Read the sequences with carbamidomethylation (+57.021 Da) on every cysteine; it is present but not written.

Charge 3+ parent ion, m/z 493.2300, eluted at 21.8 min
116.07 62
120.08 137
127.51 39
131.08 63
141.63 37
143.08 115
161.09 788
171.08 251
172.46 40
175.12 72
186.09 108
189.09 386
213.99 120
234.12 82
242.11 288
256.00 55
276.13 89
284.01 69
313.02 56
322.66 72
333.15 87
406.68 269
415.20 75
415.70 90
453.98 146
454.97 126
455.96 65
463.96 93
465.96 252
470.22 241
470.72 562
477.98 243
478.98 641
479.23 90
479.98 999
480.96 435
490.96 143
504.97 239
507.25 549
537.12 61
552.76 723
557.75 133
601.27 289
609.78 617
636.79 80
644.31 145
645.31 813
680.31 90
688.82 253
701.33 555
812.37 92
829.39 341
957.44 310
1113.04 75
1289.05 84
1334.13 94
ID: TSANFQQGHGSSTR
Probability correct: 0.99
Competing matches: nothing close
PTMs: none
Molecular formula: C59H92N22O23
Calculated mass: 1476.6706 Da
Precursor error: -1.6 ppm
Matched intensity: 64%
Protein match: Rho guanine nucleotide exchange factor 6 (ARHGEF6, Q15052)
Protein positions: 668-681
Species: Homo sapiens
Observed mass: 1476.668 Da
Labelled peaks: 120.08 = imm. F, 161.09 = a2, 171.08 = b2-H2O, 175.12 = y1, 186.09 = internal-AN, 189.09 = b2, 242.11 = b3-H2O, 276.13 = internal-FQ, 322.66 = y6^2, 333.15 = internal-ANF, 406.68 = y8-NH3^2, 415.20 = y8^2, 470.22 = y9-H2O^2, 470.72 = y9-NH3^2, 479.23 = y9^2, 507.25 = y5, 552.76 = y10^2, 601.27 = y11-NH3^2, 609.78 = y11^2, 636.79 = y12-NH3^2, 644.31 = y6, 645.31 = y12^2, 680.31 = y13-NH3^2, 688.82 = y13^2, 701.33 = y7, 812.37 = y8-NH3, 829.39 = y8, 957.44 = y9

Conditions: Material from Homo sapiens was analysed. Precursor fragmentation: HCD.